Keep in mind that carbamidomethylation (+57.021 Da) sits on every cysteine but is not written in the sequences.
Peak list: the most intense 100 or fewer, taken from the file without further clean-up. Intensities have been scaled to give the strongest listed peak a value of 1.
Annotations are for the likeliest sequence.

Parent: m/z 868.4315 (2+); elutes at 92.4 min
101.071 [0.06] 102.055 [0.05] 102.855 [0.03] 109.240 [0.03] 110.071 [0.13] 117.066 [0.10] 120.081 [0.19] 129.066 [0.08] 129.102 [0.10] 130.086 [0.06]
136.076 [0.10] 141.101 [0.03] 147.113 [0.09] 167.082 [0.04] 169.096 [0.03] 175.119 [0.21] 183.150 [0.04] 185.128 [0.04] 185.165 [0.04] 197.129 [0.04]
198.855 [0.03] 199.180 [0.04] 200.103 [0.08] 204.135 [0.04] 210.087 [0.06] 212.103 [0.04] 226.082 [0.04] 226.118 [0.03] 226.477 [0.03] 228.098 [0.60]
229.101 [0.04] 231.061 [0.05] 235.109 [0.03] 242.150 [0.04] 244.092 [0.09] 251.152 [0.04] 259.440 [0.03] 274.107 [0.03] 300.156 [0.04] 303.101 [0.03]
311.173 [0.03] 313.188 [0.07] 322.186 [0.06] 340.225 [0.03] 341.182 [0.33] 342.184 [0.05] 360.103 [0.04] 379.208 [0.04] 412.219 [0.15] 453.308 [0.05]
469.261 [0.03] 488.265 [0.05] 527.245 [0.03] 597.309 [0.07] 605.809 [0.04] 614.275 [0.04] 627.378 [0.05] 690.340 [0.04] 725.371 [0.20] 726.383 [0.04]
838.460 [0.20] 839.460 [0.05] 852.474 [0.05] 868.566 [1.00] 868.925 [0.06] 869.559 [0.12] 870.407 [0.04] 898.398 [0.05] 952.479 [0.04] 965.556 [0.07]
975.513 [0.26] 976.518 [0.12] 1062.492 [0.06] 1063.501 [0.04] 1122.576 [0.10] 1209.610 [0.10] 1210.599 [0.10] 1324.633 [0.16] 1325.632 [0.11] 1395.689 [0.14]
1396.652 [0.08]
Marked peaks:
  101.071 imm Q
  110.071 imm H
  120.081 imm F
  175.119 y1
  185.128 int. LA
  200.103 a2
  210.087 b2-H2O
  228.098 b2
  229.101 b2 13C
  235.109 int. SF
  242.150 int. QL
  251.152 int. HL
  300.156 int. LAD
  313.188 a3
  322.186 y2
  341.182 b3
  342.184 b3 13C
  379.208 int. HLQ
  412.219 b4
  469.261 y3
  488.265 y7^2
  527.245 b5
  597.309 y4
  614.275 b6
  725.371 y5
  838.460 y6
  839.460 y6 13C
  870.407 a8
  898.398 b8
  975.513 y7
  976.518 y7 13C
  1122.576 y8
  1209.610 y9
  1324.633 y10
  1325.632 y10 13C
  1395.689 y11
  1396.652 b12-H2O
Peptide call: (fo)-AQLADSFHLQQFFR
Match probability: 90%
Modifications: formylation on the N-terminus
Precursor error: +0.4 ppm
Cleavages seen: 12 of 13
From protein: Spectrin alpha chain, non-erythrocytic 1 (SPTAN1, Q13813)
Residues: 567-580

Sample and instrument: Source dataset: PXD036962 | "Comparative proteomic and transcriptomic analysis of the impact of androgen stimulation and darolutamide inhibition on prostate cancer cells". The analysed material came from Homo sapiens. Sample details: strain: VCaP; material: prostate cancer cell line. Protease for the digest: trypsin. Spectra were recorded on Q Exactive Plus using HCD fragmentation.